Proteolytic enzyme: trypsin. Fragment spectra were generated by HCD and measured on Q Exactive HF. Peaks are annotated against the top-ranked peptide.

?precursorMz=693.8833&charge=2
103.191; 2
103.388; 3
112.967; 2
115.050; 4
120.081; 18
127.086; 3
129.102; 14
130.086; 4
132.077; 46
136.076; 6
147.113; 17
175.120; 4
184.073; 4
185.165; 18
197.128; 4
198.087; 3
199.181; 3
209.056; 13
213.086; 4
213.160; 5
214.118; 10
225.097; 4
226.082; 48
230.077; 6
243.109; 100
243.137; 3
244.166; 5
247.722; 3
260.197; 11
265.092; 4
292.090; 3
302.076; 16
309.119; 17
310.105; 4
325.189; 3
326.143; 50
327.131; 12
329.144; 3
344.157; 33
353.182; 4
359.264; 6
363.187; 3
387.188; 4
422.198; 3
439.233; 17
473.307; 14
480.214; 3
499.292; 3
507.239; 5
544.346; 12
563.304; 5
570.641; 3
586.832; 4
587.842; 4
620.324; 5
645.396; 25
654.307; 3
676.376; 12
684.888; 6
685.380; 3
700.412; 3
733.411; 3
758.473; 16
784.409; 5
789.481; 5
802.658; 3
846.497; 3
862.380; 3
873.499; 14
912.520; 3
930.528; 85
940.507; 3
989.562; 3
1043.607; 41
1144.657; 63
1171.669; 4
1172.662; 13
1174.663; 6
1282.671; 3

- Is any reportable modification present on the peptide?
  None.

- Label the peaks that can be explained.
  m/z 147.11: y1 +K
m/z 260.20: y2 +L
m/z 359.26: y3 +V
m/z 473.31: y4 +N
m/z 544.35: y5 +A
m/z 645.40: y6 +T
m/z 758.47: y7 +I
m/z 873.50: y8 +D
m/z 930.53: y9 +G
m/z 1043.61: y10 +L
m/z 1144.66: y11 +T
m/z 243.11: b2 +NQ
m/z 344.16: b3 +T
m/z 129.10: y1-H2O
m/z 130.09: y1-NH3
m/z 912.52: y9-H2O
m/z 225.10: b2-H2O
m/z 226.08: b2-NH3
m/z 326.14: b3-H2O
m/z 327.13: b3-NH3
m/z 439.23: b4-H2O
m/z 684.89: prec-H2O^2
m/z 685.38: prec-NH3^2
m/z 185.17: internal-VL-CO
m/z 213.16: internal-VL
m/z 214.12: internal-NV
m/z 387.19: internal-TLGD

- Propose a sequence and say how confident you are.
  1. NQTLGDITANVLK | near certain, 99%

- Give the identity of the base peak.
  Assignment for m/z 243.109: b2, i.e. the first 2 residues (NQ), charge 1+.